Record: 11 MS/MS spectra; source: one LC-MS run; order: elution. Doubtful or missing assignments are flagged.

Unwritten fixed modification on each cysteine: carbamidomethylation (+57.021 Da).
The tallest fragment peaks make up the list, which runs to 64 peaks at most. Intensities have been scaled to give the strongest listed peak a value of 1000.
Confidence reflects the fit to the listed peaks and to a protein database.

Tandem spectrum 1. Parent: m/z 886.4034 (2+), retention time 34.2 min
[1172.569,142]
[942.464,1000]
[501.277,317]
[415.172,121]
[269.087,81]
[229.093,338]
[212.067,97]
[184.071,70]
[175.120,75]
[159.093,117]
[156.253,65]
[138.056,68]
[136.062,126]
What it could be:
1. NNWGQTEPSQEPSAAR: 90%
Elemental formula: C73H110N24O28
Share of listed intensity explained: 79%
Annotated peaks:
159.093 Imm-W
175.120 y1
212.067 b2-NH3
229.093 b2
415.172 b3
501.277 y5
942.464 y9

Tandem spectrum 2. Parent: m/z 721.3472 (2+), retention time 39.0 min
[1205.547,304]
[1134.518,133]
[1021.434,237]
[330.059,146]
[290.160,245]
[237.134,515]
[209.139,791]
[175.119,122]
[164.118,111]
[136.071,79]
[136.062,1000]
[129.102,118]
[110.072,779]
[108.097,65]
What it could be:
1. HVALSGEGWNTDR: 90%
Elemental formula: C61H92N20O21
Share of listed intensity explained: 67%
Protein: Peptidase B (pepB, A6TCE4)
Annotated peaks:
110.072 Imm-H
175.119 y1
209.139 a2
237.134 b2
290.160 b3-H2O
1021.434 y9
1134.518 y10
1205.547 y11

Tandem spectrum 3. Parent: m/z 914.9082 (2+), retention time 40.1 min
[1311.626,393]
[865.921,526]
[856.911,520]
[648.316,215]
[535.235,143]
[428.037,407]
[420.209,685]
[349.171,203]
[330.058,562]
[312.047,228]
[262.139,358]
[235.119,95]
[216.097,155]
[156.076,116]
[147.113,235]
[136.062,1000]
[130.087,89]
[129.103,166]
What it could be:
1. SQSS[+79.9663]DRAQQILDASDK: 45%
2. SQS[+79.9663]SDRAQQILDASDK: 40%
The fragments leave the site open.
Annotated peaks for the leading candidate:
129.103 y1-H2O
130.087 y1-NH3
147.113 y1
216.097 b2
262.139 y2
349.171 y3
420.209 y4
535.235 y5
648.316 y6
865.921 p-H3PO4++
1311.626 b12-H3PO4

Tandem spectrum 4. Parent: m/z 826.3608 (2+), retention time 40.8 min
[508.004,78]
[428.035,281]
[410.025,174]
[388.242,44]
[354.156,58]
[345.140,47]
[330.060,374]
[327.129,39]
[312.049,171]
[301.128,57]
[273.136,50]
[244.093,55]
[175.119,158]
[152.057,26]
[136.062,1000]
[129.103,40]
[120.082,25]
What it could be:
1. DQTFPCDLDGDGRR: 90%
Elemental formula: C66H102N22O26S
Share of listed intensity explained: 14%
Annotated peaks:
120.082 Imm-F
175.119 y1
244.093 b2
327.129 b3-H2O
345.140 b3
388.242 y3

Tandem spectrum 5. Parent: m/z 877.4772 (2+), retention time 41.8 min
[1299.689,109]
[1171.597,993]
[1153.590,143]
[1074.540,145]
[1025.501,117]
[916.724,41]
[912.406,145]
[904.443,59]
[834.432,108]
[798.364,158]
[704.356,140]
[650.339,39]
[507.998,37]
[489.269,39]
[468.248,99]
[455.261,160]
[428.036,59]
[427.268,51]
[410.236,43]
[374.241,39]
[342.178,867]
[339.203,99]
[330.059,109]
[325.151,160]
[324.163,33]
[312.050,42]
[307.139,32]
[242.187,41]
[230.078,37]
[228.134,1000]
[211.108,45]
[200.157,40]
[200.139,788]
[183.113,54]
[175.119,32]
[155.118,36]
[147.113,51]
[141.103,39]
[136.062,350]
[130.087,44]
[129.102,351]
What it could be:
1. NINIKPGLAESQDNIK: 99%
Elemental formula: C75H128N22O26
Share of listed intensity explained: 79%
Annotated peaks:
129.102 y1-H2O
130.087 y1-NH3
147.113 y1
200.139 a2
211.108 b2-NH3
228.134 b2
230.078 int(DN)
242.187 y2-H2O
324.163 b3-H2O
325.151 b3-NH3
339.203 int(PGLA)
342.178 b3
374.241 y3
427.268 a4
455.261 b4
468.248 int(PGLAE)
489.269 y4
650.339 y12++
704.356 y6
904.443 y8
1074.540 y10
1153.590 y11-H2O
1171.597 y11
1299.689 y12

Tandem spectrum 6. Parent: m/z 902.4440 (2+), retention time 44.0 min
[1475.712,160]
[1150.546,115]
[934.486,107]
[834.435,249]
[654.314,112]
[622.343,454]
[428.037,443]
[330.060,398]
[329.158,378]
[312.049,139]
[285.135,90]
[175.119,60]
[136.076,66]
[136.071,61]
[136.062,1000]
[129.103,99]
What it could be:
1. RGDPLDTDTMIGAQASR: 90%
Elemental formula: C72H122N24O28S
Share of listed intensity explained: 24%
Annotated peaks:
175.119 y1
329.158 b3
654.314 b6
934.486 y9
1150.546 y11
1475.712 y14

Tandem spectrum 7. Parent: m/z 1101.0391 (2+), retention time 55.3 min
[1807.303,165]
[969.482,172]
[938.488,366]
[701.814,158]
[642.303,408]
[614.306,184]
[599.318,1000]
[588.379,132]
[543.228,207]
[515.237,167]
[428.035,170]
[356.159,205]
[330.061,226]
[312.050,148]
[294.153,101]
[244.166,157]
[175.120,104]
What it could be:
1. GQYGHVVIDMYPLEPGSNPK: 90%
Elemental formula: C99H149N25O30S
Share of listed intensity explained: 70%
Annotated peaks:
244.166 y2
356.159 int(PGSN)
515.237 a5
543.228 b5
599.318 y6
614.306 a6
642.303 b6
938.488 y9
969.482 b9

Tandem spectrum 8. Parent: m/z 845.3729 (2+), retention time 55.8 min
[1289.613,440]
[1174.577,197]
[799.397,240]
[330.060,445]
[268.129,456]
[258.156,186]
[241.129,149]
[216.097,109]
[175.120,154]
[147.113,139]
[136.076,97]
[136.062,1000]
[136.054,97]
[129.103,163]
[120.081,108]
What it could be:
1. TRPDLSEIFDDSS[+79.9663]K: 60%
2. TRPDLSEIFDDS[+79.9663]SK: 30%
The fragments leave the site open.
Annotated peaks for the leading candidate:
120.081 Imm-F
129.103 y1-H2O
147.113 y1
241.129 b2-NH3
258.156 b2
799.397 b7
1174.577 b10
1289.613 b11

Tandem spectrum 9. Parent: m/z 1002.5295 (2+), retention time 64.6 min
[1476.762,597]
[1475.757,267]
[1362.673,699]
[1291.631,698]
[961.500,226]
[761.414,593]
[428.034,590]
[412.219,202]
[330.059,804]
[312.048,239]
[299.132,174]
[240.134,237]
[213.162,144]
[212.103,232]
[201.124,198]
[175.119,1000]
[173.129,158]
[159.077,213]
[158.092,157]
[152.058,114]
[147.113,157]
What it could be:
1. ASASLVLAGCIAEGTTIVDR: 90%
Elemental formula: C84H146N24O30S
Share of listed intensity explained: 64%
Protein: UDP-N-acetylglucosamine 1-carboxyvinyltransferase (murA, A6TEK8)
Annotated peaks:
158.092 y1-NH3
159.077 b2
173.129 int(SL-CO)
175.119 y1
201.124 int(SL)
212.103 b3-H2O
213.162 int(LV)
299.132 b4-H2O
412.219 b5-H2O
761.414 y7
961.500 y9
1291.631 y12
1362.673 y13
1475.757 y14

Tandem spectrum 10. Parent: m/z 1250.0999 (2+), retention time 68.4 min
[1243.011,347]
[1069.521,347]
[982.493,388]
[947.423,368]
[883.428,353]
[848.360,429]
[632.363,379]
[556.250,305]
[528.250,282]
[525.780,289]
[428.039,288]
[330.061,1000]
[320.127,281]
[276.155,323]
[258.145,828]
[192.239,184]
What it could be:
1. AM[+15.9949]TYHLDVVSAEQQMFSGLVEK: 60%
Annotated peaks:
258.145 y2-H2O
276.155 y2
320.127 b3
556.250 b5-CH4SO
632.363 y6
848.360 b7
883.428 b8-CH4SO
947.423 b8
982.493 b9-CH4SO

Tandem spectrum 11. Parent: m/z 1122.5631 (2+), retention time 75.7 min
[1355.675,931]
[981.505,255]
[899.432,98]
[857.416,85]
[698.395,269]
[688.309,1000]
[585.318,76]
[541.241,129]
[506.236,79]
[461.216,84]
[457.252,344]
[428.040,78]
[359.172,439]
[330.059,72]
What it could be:
1. QAPFNFALPYNPADIQPNAR: 90%
Elemental formula: C103H150N28O29
Share of listed intensity explained: 89%
Annotated peaks:
359.172 int(PFN)
457.252 y4
506.236 int(PFNF)
541.241 b5-NH3
585.318 y5
688.309 b6-NH3
698.395 y6
981.505 y9
1355.675 y12

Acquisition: The sample was taken from Klebsiella pneumoniae. Phosphoproteomics of bacteria using a phosphopeptide enrichment protocol designed to identify over 1000 phosphopeptides from a single bacterial sample, used to define serine/threonine phosphorylation motifs. Bacterial proteins digested, phosphopeptides enriched, analysed by LC-MS/MS on a TripleTOF 5600. Sample conditions: extract: phosphopeptide enrichment. Peptides were generated by digestion with trypsin. Acquisition was done on TripleTOF 5600.